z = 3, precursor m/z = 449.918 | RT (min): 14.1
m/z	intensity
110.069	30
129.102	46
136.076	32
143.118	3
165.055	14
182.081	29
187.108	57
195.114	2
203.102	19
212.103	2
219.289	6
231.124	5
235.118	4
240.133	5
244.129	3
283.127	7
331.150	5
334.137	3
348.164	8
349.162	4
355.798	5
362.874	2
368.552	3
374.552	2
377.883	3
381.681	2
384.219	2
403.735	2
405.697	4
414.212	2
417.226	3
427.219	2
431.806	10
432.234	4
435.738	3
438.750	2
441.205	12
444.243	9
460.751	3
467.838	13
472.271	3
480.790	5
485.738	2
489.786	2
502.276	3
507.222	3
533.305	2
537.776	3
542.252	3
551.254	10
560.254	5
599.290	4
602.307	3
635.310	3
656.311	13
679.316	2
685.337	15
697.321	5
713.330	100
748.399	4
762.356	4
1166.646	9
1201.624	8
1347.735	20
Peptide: KQQSKLKHSTY (0.99)
Modified residues: none; Formula: C59H98N18O18; Intensity explained: 29%; Backbone bonds with an ion: 7 of 10; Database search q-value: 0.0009; Protein: WD repeat-containing protein 31 (WDR31, Q8NA23); Position in protein: 26-36; Organism: Homo sapiens; Observed mass: 1346.732 Da; Residues whose order the peaks leave open: K1-S4
Fragment matches: {"H immonium": 110.069, "Y immonium": 136.076, "y1": 182.081, "b2-NH3": 240.133, "y2": 283.127, "y7++": 438.750, "parent-NH3+++": 444.243, "b8-H2O++": 480.790, "b8++": 489.786, "y4": 507.222, "b9++": 533.305, "y9-NH3++": 537.776, "y5": 635.310, "y6": 748.399, "b10": 1166.646, "y10-H2O": 1201.624, "parent": 1347.735}

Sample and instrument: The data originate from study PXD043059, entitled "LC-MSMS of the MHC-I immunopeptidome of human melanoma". Sample species: Homo sapiens. Recorded for this sample: extract: MHC class I immunoprecipitated peptides. The spectra come from peptides that were not subjected to protease digestion. Note that the instrument was orbitrap.